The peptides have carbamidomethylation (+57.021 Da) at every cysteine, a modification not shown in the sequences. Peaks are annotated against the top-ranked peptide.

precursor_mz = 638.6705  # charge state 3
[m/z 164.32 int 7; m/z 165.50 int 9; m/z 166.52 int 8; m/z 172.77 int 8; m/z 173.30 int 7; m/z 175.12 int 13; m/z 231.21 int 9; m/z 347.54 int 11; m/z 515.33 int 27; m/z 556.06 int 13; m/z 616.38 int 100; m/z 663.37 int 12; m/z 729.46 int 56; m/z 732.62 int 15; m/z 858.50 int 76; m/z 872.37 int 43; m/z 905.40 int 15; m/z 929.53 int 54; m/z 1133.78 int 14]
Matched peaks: 175.12 (y1 +R), 515.33 (y4 +NLL), 616.38 (y5 +T), 729.46 (y6 +I), 858.50 (y7 +E), 929.53 (y8 +A), 872.37 (b7)
Proposed peptide: KQEQEDNLAEITNLLR (90%)
PTMs: none
Molecular formula: C80H136N24O30
Monoisotopic mass: 1912.9854 Da
Matched intensity: 74%
Bonds covered: 7 of 15
Organism: Homo sapiens
Measured neutral mass: 1912.990 Da
Stretches of unproven order: K1-N7, N13-L15

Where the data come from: The biological source of the sample is Homo sapiens. Proteolysis was carried out with trypsin. Fragmentation was done with HCD.